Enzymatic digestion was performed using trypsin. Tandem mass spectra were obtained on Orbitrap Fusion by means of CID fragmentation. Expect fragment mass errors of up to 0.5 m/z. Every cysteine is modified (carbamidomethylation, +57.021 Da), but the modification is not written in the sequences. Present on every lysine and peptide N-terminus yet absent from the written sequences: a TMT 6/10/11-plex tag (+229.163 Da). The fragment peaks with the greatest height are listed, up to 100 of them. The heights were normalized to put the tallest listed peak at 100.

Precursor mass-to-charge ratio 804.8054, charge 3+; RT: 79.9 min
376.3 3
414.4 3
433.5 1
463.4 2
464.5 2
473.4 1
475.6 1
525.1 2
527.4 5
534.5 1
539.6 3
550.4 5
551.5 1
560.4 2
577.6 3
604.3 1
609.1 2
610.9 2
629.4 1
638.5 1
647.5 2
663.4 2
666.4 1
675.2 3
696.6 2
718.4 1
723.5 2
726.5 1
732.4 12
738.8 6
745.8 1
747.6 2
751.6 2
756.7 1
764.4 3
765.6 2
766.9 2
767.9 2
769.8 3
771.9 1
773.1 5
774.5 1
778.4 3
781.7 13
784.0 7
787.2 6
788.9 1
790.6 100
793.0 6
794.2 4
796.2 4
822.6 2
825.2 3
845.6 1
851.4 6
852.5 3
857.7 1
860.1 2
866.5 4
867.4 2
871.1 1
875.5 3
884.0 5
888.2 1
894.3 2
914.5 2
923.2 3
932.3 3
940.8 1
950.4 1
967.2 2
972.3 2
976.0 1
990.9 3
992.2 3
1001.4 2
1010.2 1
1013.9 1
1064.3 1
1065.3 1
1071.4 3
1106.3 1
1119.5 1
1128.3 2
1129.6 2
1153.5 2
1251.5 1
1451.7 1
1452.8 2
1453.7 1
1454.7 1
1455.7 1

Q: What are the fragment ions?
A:
y1: 376.3
y3: 550.4
y4: 663.4
y5: 764.4
y6: 851.4
b6^2+: 560.4
b10^2+: 781.7
b11^2+: 825.2
b12^2+: 875.5
y3 13C: 551.5
y6 13C: 852.5

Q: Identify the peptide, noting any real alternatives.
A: {"TKFNVATQNVSTLSSK": "99%"}

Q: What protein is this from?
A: Sentrin-specific protease 5 (SENP5, Q96HI0), residues 80 to 95.

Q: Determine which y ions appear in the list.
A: y1, y3, y4, y5 and y6.